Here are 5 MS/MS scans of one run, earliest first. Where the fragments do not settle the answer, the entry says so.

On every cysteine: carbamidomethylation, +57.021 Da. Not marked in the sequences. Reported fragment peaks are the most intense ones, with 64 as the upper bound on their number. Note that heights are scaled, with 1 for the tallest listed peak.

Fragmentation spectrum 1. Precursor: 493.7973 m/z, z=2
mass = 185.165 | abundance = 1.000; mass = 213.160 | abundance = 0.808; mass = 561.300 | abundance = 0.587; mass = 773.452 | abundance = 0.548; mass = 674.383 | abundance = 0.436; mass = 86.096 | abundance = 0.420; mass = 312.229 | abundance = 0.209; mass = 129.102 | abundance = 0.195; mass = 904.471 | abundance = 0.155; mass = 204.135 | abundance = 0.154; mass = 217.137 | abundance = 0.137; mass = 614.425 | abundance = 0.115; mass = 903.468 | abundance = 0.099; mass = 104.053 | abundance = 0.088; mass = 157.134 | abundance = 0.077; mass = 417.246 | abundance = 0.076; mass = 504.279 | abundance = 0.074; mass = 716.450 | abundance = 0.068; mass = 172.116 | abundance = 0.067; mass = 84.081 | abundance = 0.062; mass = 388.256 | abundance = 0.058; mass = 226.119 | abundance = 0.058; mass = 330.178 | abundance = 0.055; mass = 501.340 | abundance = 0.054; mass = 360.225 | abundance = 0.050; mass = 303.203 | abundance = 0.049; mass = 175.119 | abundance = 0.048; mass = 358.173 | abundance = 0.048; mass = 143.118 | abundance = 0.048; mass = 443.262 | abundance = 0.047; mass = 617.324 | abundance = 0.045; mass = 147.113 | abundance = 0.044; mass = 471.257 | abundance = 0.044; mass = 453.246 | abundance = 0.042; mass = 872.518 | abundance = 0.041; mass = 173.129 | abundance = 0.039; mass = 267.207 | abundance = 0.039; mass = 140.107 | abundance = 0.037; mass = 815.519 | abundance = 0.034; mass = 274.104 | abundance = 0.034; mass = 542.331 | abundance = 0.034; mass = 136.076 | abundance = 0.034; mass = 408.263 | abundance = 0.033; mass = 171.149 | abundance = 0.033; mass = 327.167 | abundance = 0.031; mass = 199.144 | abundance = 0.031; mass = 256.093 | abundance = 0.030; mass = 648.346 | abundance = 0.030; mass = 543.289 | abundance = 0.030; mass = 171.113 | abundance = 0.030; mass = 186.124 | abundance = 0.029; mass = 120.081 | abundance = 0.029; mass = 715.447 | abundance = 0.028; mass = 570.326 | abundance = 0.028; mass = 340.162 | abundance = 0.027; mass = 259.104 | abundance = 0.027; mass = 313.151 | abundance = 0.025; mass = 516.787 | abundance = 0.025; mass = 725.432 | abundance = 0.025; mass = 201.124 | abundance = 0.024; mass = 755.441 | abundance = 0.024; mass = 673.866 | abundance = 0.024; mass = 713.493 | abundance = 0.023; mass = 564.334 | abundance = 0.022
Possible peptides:
- GDTVLLK(prop)GK: low, 40%
Assigned peaks:
84.081	Imm-K-NH3
86.096	Imm-L/I
129.102	y(1)-H2O
147.113	y(1)
186.124	y(2)-H2O
204.135	y(2)
256.093	b(3)-H2O
274.104	b(3)
388.256	y(3)
501.340	y(4)
614.425	y(5)
713.493	y(6)

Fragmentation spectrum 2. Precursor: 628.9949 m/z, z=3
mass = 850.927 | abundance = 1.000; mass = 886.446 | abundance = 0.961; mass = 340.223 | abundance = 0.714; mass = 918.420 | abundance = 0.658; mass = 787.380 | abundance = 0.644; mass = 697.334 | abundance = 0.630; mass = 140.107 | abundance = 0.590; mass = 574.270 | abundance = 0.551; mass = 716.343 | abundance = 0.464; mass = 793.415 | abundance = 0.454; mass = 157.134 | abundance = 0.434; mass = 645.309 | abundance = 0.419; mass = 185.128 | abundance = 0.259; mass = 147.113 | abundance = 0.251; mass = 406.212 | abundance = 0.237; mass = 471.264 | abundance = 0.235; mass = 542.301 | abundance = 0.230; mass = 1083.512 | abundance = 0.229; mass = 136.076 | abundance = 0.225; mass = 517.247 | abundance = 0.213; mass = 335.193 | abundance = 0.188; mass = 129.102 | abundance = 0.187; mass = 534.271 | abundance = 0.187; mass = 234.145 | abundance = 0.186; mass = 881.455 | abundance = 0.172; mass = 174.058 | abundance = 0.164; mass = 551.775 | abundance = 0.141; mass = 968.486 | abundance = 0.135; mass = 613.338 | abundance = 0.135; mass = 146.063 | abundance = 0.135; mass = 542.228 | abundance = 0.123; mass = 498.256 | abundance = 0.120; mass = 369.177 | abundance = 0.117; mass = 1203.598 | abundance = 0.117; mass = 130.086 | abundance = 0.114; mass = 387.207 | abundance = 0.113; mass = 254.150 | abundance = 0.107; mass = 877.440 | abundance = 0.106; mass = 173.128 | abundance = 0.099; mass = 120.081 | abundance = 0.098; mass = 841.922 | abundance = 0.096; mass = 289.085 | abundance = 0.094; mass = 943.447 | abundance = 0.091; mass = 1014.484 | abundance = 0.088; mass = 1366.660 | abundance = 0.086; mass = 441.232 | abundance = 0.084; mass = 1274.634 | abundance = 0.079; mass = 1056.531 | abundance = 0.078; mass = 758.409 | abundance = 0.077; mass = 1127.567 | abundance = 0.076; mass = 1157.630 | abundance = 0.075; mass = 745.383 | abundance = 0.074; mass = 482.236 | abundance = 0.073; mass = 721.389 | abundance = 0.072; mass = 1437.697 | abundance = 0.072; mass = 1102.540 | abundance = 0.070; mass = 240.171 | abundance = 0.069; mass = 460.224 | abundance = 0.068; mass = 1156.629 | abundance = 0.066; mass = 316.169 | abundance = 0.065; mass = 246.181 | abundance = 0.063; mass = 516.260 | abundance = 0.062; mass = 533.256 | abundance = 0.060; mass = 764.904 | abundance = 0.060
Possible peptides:
- IADGSVK(prop)REDIFYTSK: medium, 80%
Assigned peaks:
120.081	Imm-F
129.102	y(1)-H2O
130.086	y(1)-NH3
136.076	Imm-Y
147.113	y(1)
157.134	a(2)
185.128	b(2)
234.145	y(2)
335.193	y(3)
498.256	y(4)
721.389	y(11)++
758.409	y(6)
764.904	y(12)++
793.415	y(13)++
841.922	y(14)-H2O++
850.927	y(14)++
877.440	y(15)-H2O++
886.446	y(15)++
1127.567	b(10)

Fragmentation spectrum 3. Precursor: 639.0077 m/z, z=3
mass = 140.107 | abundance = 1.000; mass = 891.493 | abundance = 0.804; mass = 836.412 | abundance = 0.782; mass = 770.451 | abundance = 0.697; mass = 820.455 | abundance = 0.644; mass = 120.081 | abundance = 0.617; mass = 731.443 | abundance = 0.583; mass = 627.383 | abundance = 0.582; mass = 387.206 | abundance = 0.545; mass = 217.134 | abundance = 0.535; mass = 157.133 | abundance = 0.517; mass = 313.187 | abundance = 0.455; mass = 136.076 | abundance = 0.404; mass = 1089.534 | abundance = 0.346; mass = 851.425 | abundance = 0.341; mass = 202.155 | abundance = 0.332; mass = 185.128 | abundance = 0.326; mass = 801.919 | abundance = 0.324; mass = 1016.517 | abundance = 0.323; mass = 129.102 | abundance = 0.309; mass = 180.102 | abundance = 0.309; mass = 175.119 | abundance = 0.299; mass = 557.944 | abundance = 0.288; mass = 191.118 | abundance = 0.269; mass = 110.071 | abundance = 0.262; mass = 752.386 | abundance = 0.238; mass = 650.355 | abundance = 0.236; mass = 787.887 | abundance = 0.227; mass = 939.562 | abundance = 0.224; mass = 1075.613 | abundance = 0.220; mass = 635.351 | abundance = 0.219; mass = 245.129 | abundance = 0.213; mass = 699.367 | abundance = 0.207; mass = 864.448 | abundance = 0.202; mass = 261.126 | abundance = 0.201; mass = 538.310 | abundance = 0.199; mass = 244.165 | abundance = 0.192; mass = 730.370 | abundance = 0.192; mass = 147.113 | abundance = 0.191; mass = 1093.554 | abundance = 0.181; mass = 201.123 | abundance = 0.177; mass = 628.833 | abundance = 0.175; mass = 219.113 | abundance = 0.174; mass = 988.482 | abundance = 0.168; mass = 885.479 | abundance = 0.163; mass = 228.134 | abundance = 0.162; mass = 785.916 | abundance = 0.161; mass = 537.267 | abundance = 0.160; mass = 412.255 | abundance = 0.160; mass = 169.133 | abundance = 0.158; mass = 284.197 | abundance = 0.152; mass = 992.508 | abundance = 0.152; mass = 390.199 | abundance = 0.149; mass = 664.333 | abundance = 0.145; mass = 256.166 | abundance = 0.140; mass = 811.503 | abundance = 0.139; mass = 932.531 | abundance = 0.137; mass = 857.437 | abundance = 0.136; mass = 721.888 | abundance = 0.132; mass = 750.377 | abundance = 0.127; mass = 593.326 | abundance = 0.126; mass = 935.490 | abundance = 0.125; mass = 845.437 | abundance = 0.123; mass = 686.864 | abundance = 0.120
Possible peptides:
- K(prop)QVMGLITHTDSPYIR: fairly high, 90%
Assigned peaks:
110.071	Imm-H
136.076	Imm-Y
157.133	a(1)
175.119	y(1)
284.197	internal-GLI
313.187	b(2)
412.255	b(3)
635.351	y(5)
686.864	y(12)++
750.377	y(6)
752.386	y(13)++
801.919	y(14)++
851.425	y(7)
857.437	y(15)-NH3++
988.482	y(8)
1089.534	y(9)

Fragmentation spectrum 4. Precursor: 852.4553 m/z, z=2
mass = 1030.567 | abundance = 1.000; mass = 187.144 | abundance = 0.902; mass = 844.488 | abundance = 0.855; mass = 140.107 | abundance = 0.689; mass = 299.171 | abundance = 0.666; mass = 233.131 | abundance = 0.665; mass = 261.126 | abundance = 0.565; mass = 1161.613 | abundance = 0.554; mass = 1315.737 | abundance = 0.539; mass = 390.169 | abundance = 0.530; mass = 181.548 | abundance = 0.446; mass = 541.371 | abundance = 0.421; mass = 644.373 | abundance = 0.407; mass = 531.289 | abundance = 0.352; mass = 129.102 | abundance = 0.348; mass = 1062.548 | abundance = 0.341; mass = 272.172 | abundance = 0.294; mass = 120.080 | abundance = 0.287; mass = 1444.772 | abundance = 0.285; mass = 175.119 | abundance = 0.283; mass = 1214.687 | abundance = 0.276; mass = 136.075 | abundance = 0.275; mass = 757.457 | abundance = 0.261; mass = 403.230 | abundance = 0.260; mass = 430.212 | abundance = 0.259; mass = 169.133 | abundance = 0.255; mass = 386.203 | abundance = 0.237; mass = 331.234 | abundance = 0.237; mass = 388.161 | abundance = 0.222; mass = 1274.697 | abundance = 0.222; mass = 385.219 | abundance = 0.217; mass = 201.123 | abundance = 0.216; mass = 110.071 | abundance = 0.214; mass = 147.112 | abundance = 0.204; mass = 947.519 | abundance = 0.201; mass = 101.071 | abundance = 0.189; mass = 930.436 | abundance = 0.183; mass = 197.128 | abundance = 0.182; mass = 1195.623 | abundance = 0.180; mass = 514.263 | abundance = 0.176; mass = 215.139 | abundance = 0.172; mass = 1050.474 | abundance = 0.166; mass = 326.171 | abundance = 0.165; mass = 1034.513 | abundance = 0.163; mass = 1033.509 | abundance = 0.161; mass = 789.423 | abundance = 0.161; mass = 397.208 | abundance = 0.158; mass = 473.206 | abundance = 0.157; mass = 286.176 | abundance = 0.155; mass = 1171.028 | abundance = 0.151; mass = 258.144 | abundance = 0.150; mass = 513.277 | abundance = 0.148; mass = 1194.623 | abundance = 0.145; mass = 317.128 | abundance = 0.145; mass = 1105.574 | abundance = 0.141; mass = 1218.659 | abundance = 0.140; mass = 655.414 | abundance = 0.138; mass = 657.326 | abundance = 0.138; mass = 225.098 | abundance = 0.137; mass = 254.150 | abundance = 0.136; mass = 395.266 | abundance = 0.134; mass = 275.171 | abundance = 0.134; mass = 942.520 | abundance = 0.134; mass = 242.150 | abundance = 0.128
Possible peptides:
- LGQMIVDYENPLK(prop)K: fairly high, 90%
Assigned peaks:
101.071	Imm-Q
129.102	y(1)-H2O
136.075	Imm-Y
147.112	y(1)
299.171	b(3)
331.234	y(2)
430.212	b(4)
541.371	y(4)
655.414	y(5)
947.519	y(7)
1062.548	y(8)
1161.613	y(9)
1274.697	y(10)

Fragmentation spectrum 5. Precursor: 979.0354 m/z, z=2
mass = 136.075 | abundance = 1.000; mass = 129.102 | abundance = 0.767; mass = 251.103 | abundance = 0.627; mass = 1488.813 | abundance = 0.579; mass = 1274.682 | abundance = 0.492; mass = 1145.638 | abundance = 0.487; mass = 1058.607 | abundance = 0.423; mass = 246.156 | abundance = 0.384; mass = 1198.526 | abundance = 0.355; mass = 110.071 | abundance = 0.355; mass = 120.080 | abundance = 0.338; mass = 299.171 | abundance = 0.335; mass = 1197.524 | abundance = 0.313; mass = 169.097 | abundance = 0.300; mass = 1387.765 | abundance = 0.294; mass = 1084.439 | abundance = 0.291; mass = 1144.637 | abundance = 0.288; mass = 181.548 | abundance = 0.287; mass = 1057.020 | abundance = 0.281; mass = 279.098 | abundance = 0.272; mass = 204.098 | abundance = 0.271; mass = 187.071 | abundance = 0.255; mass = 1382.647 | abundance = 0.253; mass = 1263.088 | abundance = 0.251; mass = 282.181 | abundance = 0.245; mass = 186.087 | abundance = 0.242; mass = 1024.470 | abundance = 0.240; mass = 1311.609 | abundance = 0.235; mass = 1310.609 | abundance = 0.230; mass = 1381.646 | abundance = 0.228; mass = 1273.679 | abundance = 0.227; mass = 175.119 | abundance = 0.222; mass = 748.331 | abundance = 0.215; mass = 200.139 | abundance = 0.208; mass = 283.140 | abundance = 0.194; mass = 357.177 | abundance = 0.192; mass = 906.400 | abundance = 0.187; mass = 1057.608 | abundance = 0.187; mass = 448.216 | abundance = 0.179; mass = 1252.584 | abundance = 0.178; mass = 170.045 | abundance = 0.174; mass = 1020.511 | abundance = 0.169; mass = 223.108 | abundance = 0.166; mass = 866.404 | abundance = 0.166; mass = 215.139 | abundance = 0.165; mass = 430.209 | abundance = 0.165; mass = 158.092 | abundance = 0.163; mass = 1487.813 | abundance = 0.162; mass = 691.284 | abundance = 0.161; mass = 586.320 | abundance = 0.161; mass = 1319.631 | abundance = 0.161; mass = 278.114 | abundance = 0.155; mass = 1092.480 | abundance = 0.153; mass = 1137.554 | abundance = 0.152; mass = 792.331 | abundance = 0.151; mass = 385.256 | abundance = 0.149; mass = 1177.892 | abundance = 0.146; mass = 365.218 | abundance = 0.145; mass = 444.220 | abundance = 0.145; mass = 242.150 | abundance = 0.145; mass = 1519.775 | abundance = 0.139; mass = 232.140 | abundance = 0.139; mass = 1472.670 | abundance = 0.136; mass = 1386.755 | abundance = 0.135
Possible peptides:
- STPAITLESPDIK(prop)YPLR: medium, 65%
Assigned peaks:
136.075	Imm-Y
158.092	y(1)-NH3
175.119	y(1)
357.177	b(4)
385.256	y(3)
1057.608	y(8)
1144.637	y(9)
1273.679	y(10)
1386.755	y(11)
1487.813	y(12)

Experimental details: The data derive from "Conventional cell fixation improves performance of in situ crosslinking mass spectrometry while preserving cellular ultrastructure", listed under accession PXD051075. The study's record names Escherichia coli and Homo sapiens. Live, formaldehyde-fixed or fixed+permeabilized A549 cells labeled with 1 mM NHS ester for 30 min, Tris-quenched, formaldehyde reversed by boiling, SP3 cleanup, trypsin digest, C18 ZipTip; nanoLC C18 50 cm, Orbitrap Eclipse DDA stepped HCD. Conditions of this sample: strain: A549; material: cells; treatment: 4% formaldehyde fixation; dose: 1 mM labeling reagent; time: 30 min labeling; medium: Ham's F-12K with 10% FBS. The protease here was trypsin. Acquisition: HCD on Orbitrap Eclipse.